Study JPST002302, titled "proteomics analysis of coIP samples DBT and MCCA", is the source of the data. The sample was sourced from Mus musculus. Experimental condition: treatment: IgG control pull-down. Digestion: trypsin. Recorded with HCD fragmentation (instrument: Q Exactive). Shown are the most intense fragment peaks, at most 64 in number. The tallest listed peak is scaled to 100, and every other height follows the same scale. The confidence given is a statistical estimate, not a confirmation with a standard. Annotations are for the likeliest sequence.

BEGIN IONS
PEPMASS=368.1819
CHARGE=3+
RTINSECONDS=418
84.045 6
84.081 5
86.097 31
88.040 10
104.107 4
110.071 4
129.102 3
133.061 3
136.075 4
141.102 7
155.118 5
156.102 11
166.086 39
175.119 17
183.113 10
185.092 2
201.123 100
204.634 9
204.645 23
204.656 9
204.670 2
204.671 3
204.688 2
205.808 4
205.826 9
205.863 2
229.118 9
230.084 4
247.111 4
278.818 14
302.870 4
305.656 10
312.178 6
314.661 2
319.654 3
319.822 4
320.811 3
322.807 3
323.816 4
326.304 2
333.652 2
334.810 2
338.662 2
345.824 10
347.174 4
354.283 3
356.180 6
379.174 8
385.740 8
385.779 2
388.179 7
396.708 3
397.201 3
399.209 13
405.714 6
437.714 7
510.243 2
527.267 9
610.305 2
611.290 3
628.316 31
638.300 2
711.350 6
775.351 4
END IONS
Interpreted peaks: [(201.123, "a2"), (628.316, "y5"), (86.097, "L/I immonium"), (175.119, "y1"), (399.209, "y3"), (88.040, "a1"), (305.656, "y5-H2O^2"), (527.267, "y4"), (229.118, "b2"), (379.174, "y6-H2O^2"), (437.714, "y7^2"), (388.179, "y6^2"), (711.350, "y6-CH4SO"), (356.180, "y6-CH4SO^2"), (405.714, "y7-CH4SO^2"), (312.178, "y2"), (84.045, "Q-NH3 immonium"), (110.071, "H immonium"), (247.111, "internal VM(ox)"), (775.351, "y6"), (611.290, "y5-NH3"), (610.305, "y5-H2O"), (314.661, "y5^2"), (510.243, "y4-NH3")]
Sequence: DIVM(ox)TQSHR
Est. probability: 0.99
Modifications: oxidation on M4
Molecular formula: C44H75N15O16S
Mass error: +0.2 ppm
Cleavages seen: 7 of 8
Organism: Mus musculus
Precursor neutral mass: 1101.524 Da
Cleavage: one end was not made by the enzyme